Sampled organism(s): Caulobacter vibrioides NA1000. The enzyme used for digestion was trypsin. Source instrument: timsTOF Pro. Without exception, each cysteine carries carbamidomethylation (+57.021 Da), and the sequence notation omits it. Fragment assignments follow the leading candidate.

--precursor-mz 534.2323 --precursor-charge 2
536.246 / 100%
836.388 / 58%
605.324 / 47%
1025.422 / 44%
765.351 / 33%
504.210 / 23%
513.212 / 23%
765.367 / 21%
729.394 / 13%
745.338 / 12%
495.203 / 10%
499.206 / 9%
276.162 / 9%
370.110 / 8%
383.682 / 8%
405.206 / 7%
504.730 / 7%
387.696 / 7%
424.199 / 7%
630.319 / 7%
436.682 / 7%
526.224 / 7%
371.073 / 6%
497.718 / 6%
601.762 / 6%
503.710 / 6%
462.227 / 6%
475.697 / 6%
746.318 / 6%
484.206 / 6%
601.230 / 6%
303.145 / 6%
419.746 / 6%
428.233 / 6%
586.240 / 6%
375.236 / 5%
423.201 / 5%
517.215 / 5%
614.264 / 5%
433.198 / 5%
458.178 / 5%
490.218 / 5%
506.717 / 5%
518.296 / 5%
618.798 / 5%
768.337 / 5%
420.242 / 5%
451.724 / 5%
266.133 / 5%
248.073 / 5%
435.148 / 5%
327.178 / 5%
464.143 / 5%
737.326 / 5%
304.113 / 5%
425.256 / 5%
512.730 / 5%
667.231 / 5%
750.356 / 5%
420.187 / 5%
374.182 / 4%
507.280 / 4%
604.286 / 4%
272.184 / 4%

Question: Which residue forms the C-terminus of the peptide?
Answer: That is arginine (R).

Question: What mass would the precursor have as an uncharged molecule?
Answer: Take the m/z, subtract 1.00728, multiply what remains by 2, and you get 1066.450 Da.

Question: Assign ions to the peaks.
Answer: 276.162 [y2 +TR], 405.206 [y3 +E], 518.296 [y4 +I], 605.324 [y5 +S], 765.351 [y6 +C], 836.388 [y7 +A], 374.182 [y6-H2O^2+]

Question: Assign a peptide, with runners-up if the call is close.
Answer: ACACSIETR (secure, 99%)